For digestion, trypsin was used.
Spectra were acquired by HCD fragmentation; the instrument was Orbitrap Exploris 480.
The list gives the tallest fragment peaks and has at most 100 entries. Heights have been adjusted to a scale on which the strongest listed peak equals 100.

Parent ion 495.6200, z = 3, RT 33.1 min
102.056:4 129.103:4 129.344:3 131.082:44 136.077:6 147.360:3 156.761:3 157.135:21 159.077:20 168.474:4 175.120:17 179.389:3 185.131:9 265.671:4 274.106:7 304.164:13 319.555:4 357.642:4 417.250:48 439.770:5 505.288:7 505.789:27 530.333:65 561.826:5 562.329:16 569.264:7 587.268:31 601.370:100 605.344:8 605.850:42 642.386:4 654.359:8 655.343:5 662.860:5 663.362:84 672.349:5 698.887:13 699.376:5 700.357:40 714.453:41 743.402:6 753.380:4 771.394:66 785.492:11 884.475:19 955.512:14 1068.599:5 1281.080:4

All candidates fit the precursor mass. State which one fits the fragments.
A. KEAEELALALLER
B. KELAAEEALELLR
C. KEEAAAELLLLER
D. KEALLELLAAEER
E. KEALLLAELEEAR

A fits best. Matched ions (b and y): 14 for A, 6 for B, 7 for C, 2 for D and 1 for E.

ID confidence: 99%
Peak assignments:
- 102.056: immonium E
- 157.135: internal LA-28
- 175.120: y_1
- 185.131: internal LA
- 265.671: y_4^2
- 304.164: y_2
- 417.250: y_3
- 530.333: y_4
- 569.264: b_5-18
- 587.268: b_5
- 601.370: y_5
- 605.344: y_11-18^2
- 605.850: y_11-17^2
- 700.357: b_6
- 714.453: y_6
- 743.402: a_7
- 753.380: b_7-18
- 771.394: b_7
- 785.492: y_7
- 884.475: b_8
- 955.512: b_9
- 1068.599: b_10